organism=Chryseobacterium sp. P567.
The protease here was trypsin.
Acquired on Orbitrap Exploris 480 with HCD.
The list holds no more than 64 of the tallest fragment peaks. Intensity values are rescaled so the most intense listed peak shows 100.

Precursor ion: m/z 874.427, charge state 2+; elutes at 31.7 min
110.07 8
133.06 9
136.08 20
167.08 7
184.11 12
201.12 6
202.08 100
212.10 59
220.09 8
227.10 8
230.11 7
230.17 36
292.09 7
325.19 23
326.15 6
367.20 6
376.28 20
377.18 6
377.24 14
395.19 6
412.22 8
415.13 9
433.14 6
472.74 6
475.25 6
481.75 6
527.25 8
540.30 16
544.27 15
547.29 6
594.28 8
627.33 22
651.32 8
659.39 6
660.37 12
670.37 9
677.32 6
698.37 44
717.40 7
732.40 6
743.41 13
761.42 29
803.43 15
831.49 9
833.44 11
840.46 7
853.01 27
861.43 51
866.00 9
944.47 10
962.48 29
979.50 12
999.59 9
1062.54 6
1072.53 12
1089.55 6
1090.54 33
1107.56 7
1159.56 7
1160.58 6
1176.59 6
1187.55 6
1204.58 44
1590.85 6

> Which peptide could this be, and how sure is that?
(tmt)-FYSAYTQNPNLSN (very strong)

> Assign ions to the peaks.
861.43: b5
698.37: b4
1204.58: b8
230.17: whole tag
1090.54: b7
962.48: b6
325.19: int(PNL)
627.33: b3
136.08: imm. Y
540.30: b2
544.27: y5
377.24: b1
1072.53: b7-H2O
833.44: a5
944.47: b6-H2O
670.37: a4
133.06: y1
527.25: y5-NH3
220.09: y2
412.22: int(PNLS)
1176.59: a8
326.15: int(NPN)
1187.55: b8-NH3
1062.54: a7

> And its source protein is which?
6-phosphogluconate dehydrogenase, decarboxylating (gndA, A0A411DHH8, Chryseobacterium indologenes), residues 375 to 387.

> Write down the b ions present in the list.
b1, b2, b3, b4, b5, b6, b7 and b8.

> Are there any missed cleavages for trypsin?
Missed sites: 0.

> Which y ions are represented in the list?
y1, y2 and y5.